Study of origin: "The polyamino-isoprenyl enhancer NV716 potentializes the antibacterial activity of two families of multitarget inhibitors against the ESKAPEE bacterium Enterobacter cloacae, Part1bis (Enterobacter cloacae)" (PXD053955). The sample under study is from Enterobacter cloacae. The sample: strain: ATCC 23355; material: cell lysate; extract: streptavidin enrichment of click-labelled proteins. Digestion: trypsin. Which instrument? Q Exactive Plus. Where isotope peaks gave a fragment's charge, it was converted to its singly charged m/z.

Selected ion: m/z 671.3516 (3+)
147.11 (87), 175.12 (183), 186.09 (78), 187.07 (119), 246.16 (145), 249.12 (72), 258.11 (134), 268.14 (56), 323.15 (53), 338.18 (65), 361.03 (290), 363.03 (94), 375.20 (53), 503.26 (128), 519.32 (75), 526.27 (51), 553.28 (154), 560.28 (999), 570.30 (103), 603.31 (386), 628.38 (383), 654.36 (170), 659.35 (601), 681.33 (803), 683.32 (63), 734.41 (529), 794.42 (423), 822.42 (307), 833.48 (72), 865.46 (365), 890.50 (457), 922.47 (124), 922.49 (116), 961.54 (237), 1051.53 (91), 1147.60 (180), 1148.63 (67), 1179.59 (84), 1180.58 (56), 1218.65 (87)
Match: HLSSQQLAGEAGVSQSSVVK - very high
Molecular formula: C84H142N26O31
Calculated monoisotopic mass: 2011.0334 Da
Intensity explained: 49%
Cleavages seen: 12 of 19
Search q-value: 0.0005
Residues the ladder does not order: H1-S3, S4-Q5, S14-Q15, S16-V19
Peak labels:
147.11: y1
519.32: y5
734.41: y7
833.48: y8
890.50: y9
961.54: y10
1147.60: y12
1218.65: y13
338.18: b3
553.28: b5
681.33: b6
794.42: b7
865.46: b8
922.47: b9
1051.53: b10
526.27: b10²⁺
1179.59: b12
268.14: b5-H2O²⁺
187.07: GE internal
258.11: AGE internal